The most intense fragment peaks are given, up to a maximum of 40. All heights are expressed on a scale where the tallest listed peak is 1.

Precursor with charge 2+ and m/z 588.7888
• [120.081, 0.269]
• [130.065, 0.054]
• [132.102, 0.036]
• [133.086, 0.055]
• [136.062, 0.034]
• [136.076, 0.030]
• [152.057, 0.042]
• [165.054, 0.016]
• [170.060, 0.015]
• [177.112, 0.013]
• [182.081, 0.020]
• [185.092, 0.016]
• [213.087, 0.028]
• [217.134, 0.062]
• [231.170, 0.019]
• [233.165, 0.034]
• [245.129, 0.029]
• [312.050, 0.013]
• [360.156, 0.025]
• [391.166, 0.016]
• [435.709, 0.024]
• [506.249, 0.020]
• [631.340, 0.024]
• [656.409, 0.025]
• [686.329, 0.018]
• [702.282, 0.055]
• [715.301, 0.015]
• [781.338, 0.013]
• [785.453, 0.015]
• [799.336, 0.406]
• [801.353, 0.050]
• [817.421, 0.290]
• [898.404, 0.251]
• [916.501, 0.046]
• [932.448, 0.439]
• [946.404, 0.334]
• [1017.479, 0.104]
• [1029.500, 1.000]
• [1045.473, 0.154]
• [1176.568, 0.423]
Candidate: FPDWREDVL, probability 99%
From protein: Protein furry homolog-like (FRYL, O94915); Position in protein: 607-615; Organism: Homo sapiens; Precursor neutral mass: 1175.563 Da; Residues whose order the peaks leave open: R5-D7
Peak assignments: immonium F (120.081); y1 (132.102); int PD-CO (185.092); int PD (213.087); a2 (217.134); y2 (231.170); b2 (245.129); b3 (360.156); y8-H2O++ (506.249); y5 (631.340); int PDWRED (799.336); y6 (817.421); y7 (932.448); b7 (946.404); a8 (1017.479); y8 (1029.500); b8 (1045.473); precursor (1176.568)

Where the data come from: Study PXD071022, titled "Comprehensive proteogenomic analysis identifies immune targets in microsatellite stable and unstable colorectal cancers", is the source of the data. Material from Homo sapiens was analysed. HLA class I immunopeptidomics of primary colorectal tumours was combined with matched RNA-seq. The aim was to find tumour-associated and aberrantly expressed tumour-specific antigens, and to test whether microsatellite-stable tumours are antigen poor compared with microsatellite-unstable ones. Each tumour gave one immunoprecipitation, injected twice. Conditions of this sample: material: primary tumor tissue (rectum); clinical group: rectum adenocarcinoma; extract: HLA class I peptides (W6/32 immunoprecipitation). The experiment did not involve protease digestion of the sample. Mass spectrometer: Orbitrap Ascend.